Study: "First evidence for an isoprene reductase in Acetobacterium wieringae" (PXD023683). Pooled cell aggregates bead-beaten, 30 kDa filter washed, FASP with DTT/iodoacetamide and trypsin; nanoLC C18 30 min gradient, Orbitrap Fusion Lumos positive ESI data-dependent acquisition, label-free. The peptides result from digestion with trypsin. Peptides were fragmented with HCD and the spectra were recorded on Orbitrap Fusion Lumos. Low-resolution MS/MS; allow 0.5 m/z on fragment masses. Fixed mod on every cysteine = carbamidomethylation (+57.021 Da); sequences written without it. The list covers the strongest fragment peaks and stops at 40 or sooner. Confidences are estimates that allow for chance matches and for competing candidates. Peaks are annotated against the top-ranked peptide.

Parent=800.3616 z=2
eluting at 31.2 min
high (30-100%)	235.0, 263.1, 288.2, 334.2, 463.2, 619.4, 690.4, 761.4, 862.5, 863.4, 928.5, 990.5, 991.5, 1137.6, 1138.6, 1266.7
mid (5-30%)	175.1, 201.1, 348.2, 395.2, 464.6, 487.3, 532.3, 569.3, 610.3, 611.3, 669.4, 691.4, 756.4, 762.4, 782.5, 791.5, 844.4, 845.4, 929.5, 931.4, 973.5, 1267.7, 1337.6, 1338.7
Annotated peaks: 175.1: y1 +R | 395.2: y3 +GY | 532.3: y4 +H | 619.4: y5 +S | 690.4: y6 +A | 761.4: y7 +A | 862.5: y8 +T | 990.5: y9 +Q | 1137.6: y10 +F | 569.3: y10++ | 1266.7: y11 +E | 1337.6: y12 +A | 669.4: y12++ | 263.1: b2 +DF | 334.2: b3 +A | 463.2: b4 +E | 610.3: b5 +F | 844.4: y8-H2O | 973.5: y9-NH3 | 235.0: a2 | 791.5: precursor-H2O++ | 691.4: y6 M+1 | 762.4: y7 M+1 | 863.4: y8 M+1 | 991.5: y9 M+1 | 1138.6: y10 M+1 | 1267.7: y11 M+1 | 1338.7: y12 M+1
ID: DFAEFQTAASHGYR
Match confidence: 99%
Modifications: none; Formula: C71H98N20O23; Calculated monoisotopic mass: 1598.7114 Da; Precursor error: -1.7 ppm; Matched intensity: 80%; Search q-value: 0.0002; Observed mass: 1598.709 Da; Stretches of unproven order: D1-F2, G12-Y13